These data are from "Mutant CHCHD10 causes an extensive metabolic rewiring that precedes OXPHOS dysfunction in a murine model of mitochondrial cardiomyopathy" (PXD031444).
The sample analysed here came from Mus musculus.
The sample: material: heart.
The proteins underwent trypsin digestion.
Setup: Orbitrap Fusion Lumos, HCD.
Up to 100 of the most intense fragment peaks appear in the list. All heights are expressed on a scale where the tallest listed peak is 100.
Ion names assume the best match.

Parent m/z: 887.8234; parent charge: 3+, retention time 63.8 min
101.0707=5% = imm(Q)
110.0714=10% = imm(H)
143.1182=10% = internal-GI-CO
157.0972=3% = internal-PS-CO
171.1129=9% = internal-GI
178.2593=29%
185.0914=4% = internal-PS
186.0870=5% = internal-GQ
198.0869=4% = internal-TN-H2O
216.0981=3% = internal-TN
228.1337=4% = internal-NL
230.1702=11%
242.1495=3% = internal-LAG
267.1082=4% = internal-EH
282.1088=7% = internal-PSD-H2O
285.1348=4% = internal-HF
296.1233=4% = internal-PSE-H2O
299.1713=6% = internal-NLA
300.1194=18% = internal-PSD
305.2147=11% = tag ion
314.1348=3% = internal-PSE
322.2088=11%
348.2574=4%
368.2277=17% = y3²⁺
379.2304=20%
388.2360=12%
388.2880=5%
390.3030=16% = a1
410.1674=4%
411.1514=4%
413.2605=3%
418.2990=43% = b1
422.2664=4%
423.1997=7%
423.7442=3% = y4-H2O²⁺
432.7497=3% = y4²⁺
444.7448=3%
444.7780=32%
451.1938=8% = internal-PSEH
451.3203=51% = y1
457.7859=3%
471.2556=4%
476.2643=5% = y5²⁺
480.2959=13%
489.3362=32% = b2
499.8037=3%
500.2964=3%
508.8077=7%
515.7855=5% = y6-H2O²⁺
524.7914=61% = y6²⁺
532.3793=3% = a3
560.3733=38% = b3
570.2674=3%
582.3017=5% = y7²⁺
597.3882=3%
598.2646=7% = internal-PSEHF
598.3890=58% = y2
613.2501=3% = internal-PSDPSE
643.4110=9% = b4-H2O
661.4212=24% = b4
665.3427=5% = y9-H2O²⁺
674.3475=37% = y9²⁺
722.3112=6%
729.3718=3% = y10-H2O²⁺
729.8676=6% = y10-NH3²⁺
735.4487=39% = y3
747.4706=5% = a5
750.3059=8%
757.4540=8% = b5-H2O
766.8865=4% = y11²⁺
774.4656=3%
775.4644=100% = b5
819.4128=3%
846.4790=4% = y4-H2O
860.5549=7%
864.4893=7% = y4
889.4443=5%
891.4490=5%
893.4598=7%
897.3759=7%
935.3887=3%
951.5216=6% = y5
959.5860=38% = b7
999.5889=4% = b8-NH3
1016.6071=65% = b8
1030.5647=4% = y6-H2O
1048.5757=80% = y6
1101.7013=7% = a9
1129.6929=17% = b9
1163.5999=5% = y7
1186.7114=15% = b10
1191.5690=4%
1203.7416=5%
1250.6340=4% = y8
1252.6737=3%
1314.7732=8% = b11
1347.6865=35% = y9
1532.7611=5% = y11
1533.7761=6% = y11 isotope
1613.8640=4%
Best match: (tmtpro)-IAATNLAGIGQPSDPSEHFK(tmtpro)
Estimated confidence: secure, 99%
PTMs: a TMTpro tag on the N-terminus and a TMTpro tag on K20; Elemental formula: C106[13C]14H191N27[15N]4O36; Error: +2.4 ppm; Intensity explained: 80%; Cleavages seen: 18 of 19; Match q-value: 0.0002; From protein: Myomesin 2 (Myom2, Q14BI5); Location: 785-804; Precursor neutral mass: 2660.448 Da; Order not fixed by the main ion series: L6-A7